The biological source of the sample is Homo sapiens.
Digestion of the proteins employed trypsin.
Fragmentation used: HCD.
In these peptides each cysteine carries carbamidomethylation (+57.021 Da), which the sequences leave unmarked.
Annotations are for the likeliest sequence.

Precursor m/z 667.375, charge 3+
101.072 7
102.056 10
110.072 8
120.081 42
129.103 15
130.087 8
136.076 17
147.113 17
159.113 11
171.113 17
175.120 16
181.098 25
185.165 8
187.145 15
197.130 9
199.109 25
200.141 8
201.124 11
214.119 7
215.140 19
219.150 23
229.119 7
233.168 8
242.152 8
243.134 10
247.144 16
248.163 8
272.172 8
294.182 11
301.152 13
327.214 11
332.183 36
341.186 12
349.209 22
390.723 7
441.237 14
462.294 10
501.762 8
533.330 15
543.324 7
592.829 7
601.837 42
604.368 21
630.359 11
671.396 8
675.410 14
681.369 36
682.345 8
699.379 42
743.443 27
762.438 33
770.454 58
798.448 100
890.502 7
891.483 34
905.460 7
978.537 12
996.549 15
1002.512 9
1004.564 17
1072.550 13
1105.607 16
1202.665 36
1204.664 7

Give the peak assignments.
- 147.113: y(1)
- 248.163: y(2)
- 349.209: y(3)
- 462.294: y(4)
- 533.330: y(5)
- 604.368: y(6)
- 675.410: y(7)
- 762.438: y(8)
- 891.483: y(9)
- 1004.564: y(10)
- 1105.607: y(11)
- 1202.665: y(12)
- 601.837: y(12)(2+)
- 327.214: b(3)
- 699.379: b(7)
- 798.448: b(8)
- 996.549: b(10)
- 129.103: y(1)-H2O
- 130.087: y(1)-NH3
- 332.183: y(3)-NH3
- 592.829: y(12)-H2O(2+)
- 681.369: b(7)-H2O
- 341.186: b(7)-H2O(2+)
- 390.723: b(8)-H2O(2+)
- 978.537: b(10)-H2O
- 770.454: a(8)
- 171.113: GI internal
- 181.098: PT-H2O internal
- 187.145: TL-CO internal
- 197.130: VP internal
- 199.109: PT internal
- 214.119: AAA internal
- 215.140: TL internal
- 243.134: LE internal
- 301.152: SAAA internal
- 441.237: PTLE internal
- 102.056: imm E

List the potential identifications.
- RGIPSTSVPTLESAAAITTK [0.99]

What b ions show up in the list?
b3, b7, b8 and b10.

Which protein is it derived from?
Phosphatase and actin regulator 4 (PHACTR4, Q8IZ21), residues 298 to 317.